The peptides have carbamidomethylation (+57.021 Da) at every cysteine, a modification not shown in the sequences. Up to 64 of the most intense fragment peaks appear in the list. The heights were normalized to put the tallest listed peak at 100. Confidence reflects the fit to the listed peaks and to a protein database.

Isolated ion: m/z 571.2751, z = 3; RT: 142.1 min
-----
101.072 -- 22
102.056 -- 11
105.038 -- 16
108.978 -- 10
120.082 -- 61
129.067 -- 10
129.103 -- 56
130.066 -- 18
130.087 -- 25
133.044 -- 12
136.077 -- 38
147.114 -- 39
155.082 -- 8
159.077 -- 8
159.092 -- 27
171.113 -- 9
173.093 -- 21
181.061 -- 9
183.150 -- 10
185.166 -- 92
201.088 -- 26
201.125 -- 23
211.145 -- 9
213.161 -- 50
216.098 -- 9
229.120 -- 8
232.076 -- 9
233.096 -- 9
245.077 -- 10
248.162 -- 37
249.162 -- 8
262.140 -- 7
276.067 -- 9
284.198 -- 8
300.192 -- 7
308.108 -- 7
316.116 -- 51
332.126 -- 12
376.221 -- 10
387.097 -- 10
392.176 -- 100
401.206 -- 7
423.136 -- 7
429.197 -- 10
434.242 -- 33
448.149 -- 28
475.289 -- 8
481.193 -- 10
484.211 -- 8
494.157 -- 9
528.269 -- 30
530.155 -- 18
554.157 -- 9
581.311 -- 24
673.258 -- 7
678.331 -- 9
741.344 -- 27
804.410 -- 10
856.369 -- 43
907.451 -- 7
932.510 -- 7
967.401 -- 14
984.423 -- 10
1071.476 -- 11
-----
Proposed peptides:
* LVAEDLSQDCFWTK (99%)
Elemental formula: C76H114N18O25S
Precursor error: +6.5 ppm
Matched intensity: 64%
Cleavages seen: 10 of 13
Protein match: Protein diaphanous homolog 1 (DIAPH1, O60610)
Position in protein: 787-800
Protein's organism: Homo sapiens
Measured neutral mass: 1710.803 Da
Residues the ladder does not order: L1-V2, E4-D5, L6-S7
Explained peaks:
147.114: y1
248.162: y2
434.242: y3
581.311: y4
741.344: y5
856.369: y6
984.423: y7
213.161: b2
284.198: b3
528.269: b5
129.103: y1-H2O
130.087: y1-NH3
967.401: y7-NH3
185.166: a2
171.113: internal-VA
173.093: internal-AE-CO
201.088: internal-AE
201.125: internal-LS
216.098: internal-SQ
229.120: internal-DL
245.077: internal-ED
276.067: internal-DC
308.108: internal-CF
316.116: internal-AED
423.136: internal-DCF
429.197: internal-AEDL
101.072: immonium Q
102.056: immonium E
120.082: immonium F
133.044: immonium C(cam)
159.092: immonium W

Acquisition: organism=Homo sapiens. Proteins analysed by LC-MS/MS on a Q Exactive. Conditions of this sample: method: Q Exactive, LC-MS/MS. The proteins were cleaved with trypsin. Fragmentation = HCD.